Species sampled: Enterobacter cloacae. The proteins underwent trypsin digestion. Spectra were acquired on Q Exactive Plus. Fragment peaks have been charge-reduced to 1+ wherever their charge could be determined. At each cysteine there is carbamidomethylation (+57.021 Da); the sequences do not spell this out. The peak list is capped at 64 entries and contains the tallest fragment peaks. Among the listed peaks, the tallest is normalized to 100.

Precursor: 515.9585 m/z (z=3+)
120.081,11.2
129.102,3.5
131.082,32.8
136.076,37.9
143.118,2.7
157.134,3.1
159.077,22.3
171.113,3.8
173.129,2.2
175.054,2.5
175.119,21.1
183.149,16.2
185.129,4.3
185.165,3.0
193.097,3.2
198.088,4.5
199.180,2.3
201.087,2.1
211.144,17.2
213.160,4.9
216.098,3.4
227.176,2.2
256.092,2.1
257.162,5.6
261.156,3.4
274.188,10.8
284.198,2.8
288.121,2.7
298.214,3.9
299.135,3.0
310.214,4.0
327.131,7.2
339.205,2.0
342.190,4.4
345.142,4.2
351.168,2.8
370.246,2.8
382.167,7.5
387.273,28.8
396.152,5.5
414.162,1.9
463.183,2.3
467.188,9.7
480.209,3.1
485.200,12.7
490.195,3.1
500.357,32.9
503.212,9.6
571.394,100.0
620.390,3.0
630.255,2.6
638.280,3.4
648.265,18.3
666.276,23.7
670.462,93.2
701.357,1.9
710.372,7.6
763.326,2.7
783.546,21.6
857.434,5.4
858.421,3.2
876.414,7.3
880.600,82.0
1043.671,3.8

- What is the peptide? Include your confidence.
  SAEGSAYPLVALLVR
Match confidence: confident, 99%

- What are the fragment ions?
  175.119 = y1, 274.188 = y2, 387.273 = y3, 500.357 = y4, 571.394 = y5, 670.462 = y6, 783.546 = y7, 880.600 = y8, 1043.671 = y9, 159.077 = b2, 288.121 = b3, 345.142 = b4, 503.212 = b6, 666.276 = b7, 763.326 = b8, 876.414 = b9, 257.162 = y2-NH3, 370.246 = y3-NH3, 327.131 = b4-H2O, 414.162 = b5-H2O, 485.200 = b6-H2O, 648.265 = b7-H2O, 131.082 = a2, 638.280 = a7, 143.118 = int VA-CO, 157.134 = int AL-CO, 171.113 = int VA, 183.149 = int PL-CO, 185.129 = int AL, 185.165 = int LV-CO, 198.088 = int GSA-H2O, 199.180 = int LL-CO, 201.087 = int AE, 211.144 = int PL, 213.160 = int LV, 216.098 = int GSA, 227.176 = int LL, 284.198 = int LVA, 298.214 = int ALL, 310.214 = int PLV, 136.076 = immonium Y

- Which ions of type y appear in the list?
  y1, y2, y3, y4, y5, y6, y7, y8 and y9.

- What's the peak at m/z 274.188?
  m/z: 274.188 | Ion: y2 | Description: the last 2 residues (VR), charge 1+

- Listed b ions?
  b2, b3, b4, b6, b7, b8 and b9.